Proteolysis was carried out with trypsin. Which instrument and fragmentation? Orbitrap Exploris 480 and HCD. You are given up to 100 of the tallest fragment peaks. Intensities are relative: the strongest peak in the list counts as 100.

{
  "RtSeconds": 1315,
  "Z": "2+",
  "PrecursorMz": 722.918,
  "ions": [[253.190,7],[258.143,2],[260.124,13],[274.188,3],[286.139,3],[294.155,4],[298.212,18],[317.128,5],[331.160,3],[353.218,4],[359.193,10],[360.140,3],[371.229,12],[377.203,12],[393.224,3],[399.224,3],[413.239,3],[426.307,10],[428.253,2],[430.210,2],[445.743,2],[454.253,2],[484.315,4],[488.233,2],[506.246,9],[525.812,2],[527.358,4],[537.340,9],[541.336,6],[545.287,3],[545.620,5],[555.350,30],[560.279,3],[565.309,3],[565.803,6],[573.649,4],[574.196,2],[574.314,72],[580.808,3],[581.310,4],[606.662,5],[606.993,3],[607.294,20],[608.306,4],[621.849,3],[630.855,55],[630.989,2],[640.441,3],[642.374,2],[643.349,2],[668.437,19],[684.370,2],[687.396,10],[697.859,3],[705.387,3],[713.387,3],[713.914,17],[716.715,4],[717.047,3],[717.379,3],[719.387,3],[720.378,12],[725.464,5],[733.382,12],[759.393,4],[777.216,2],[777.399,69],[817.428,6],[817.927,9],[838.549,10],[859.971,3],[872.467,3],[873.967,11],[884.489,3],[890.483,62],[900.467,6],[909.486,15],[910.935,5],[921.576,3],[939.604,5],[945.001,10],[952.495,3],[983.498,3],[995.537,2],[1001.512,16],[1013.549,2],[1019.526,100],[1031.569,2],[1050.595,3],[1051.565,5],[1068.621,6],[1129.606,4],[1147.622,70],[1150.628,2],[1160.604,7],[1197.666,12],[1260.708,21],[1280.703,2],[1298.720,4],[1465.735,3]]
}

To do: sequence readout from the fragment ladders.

Precursor neutral mass is 1443.821 Da (m/z 722.918, charge state 2+).

y ladder (C-terminus first), start = water + proton (19.018):
y? 377.203: +358.185 = a gap (residues unknown)
y? 506.246: +129.043 = E
y? 607.294: +101.048 = T
y? 720.378: +113.084 = L/I
y? 777.399: +57.021 = G
y? 890.483: +113.084 = L/I
y? 1019.526: +129.043 = E
y? 1147.622: +128.096 = K
y? 1260.708: +113.086 = L/I
MH+ exceeds the last y ion by 184.12, corresponding to a gap consistent with A + L/I

b series read N-terminus first; origin at a proton (1.007):
b? 298.212: +297.205 = a gap (residues unknown)
b? 426.307: +128.095 = K
b? 555.350: +129.043 = E
b? 668.437: +113.087 = L/I
b? 1068.621: +400.184 = a gap (residues unknown)
b? 1197.666: +129.045 = E
b? 1298.720: +101.054 = T
From the last b ion to the whole peptide (MH+ - H2O): 128.10 = K

Together the steps give <184.12>LKELGLTEETK, with each open stretch written as its mass. Each L may be isoleucine.

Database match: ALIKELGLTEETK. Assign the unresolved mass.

184.12: AL, 184.121 by calculation
Its calculated mass is 1443.818 Da, and the precursor gives 1443.821.

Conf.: 99%
Fragment ions: 1019.53 -> y9, 574.31 -> y10(2+), 1147.62 -> y10, 777.40 -> y7, 890.48 -> y8, 630.86 -> y11(2+), 555.35 -> b5, 1260.71 -> y11, 607.29 -> y5, 668.44 -> b6, 298.21 -> b3, 713.91 -> parent-18(2+), 1001.51 -> y9-18, 377.20 -> y3, 1197.67 -> b11, 720.38 -> y6, 371.23 -> int. IKE, 359.19 -> y3-18, 426.31 -> b4, 687.40 -> y12(2+), 506.25 -> y4, 537.34 -> b5-18, 565.80 -> y10-17(2+), 1068.62 -> b10, 1129.61 -> y10-18, 484.32 -> int. LIKE, 1298.72 -> b12, 527.36 -> a5, 353.22 -> int. IKE-18, 759.39 -> y7-18, 360.14 -> int. TEE, 640.44 -> a6, 565.31 -> y10-18(2+), 413.24 -> int. ELGL, 872.47 -> y8-18, 921.58 -> b9-18, 621.85 -> y11-18(2+), 445.74 -> y8(2+), 428.25 -> int. KELG, 258.14 -> int. KE, 525.81 -> b10-18(2+), 488.23 -> y4-18, 1280.70 -> b12-18